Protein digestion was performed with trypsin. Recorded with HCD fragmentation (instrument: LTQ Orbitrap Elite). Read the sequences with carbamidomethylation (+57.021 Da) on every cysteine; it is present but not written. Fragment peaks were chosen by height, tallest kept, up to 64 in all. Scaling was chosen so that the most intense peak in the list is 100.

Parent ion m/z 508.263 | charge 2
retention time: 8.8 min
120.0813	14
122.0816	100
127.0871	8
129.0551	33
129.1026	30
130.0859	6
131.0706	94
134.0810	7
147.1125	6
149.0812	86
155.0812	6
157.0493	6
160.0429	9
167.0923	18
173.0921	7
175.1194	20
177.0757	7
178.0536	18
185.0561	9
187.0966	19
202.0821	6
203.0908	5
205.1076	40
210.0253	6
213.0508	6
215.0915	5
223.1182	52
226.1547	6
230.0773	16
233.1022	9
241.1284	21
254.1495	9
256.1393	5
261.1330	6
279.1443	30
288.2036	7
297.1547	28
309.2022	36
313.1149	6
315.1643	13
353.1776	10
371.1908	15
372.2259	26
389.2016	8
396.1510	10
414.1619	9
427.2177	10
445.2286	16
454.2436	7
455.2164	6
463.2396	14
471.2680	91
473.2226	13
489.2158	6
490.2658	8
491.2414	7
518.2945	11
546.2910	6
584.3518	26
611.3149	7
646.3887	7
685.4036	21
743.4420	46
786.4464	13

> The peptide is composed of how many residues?
Peptide length = 9 residues.

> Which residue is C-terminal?
That is arginine (R).

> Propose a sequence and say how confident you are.
DNTTLPAQR [99%]

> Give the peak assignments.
{"175.1194": "y1 +R", "471.2680": "y4 +PAQ", "584.3518": "y5 +L", "685.4036": "y6 +T", "786.4464": "y7 +T", "230.0773": "b2 +DN", "454.2436": "y4-NH3", "213.0508": "b2-NH3", "313.1149": "b3-H2O", "414.1619": "b4-H2O", "202.0821": "a2"}

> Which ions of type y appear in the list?
y1, y4, y5, y6 and y7.

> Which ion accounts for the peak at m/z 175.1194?
What appears at m/z 175.1194 is y1, namely the last residue (R), charge 1+.